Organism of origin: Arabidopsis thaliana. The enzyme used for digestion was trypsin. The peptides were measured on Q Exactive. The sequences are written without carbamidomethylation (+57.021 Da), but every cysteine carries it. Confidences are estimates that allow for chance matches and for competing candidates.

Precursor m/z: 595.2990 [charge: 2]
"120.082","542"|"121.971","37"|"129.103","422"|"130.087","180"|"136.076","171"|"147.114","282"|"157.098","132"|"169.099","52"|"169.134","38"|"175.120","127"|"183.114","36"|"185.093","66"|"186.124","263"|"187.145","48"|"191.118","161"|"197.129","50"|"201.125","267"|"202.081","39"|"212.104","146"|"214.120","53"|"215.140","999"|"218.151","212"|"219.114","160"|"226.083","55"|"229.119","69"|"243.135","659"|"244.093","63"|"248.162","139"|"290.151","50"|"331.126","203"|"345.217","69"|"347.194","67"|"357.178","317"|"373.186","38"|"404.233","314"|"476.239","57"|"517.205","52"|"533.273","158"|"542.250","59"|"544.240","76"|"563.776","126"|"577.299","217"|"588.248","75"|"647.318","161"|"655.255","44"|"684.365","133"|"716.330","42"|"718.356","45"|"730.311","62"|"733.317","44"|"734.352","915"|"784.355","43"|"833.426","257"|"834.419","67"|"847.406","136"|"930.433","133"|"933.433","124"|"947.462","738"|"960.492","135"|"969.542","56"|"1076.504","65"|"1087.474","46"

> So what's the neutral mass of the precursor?
1188.583 Da, found by subtracting 1.00728 from the m/z and multiplying the difference by 2.

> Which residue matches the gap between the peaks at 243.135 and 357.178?
The residue matching the gap of 114.043 is asparagine (N), residue mass 114.043.

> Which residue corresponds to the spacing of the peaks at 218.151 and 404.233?
Gap: 186.082 | Match: tryptophan (W) | Residue mass: 186.079

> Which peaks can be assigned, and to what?
147.114  y1
218.151  y2
404.233  y3
533.273  y4
647.318  y5
734.352  y6
833.426  y7
947.462  y8
1076.504  y9
243.135  b2
357.178  b3
129.103  y1-H2O
130.087  y1-NH3
201.125  y2-NH3
930.433  y8-NH3
215.140  a2
186.124  internal NV-CO
214.120  internal NV
226.083  internal EN-H2O
244.093  internal EN
331.126  internal SNE
517.205  internal SNEW

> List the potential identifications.
LENVSNEWAK
Match confidence: 99%

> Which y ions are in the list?
y1, y2, y3, y4, y5, y6, y7, y8 and y9.

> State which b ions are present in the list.
b2 and b3.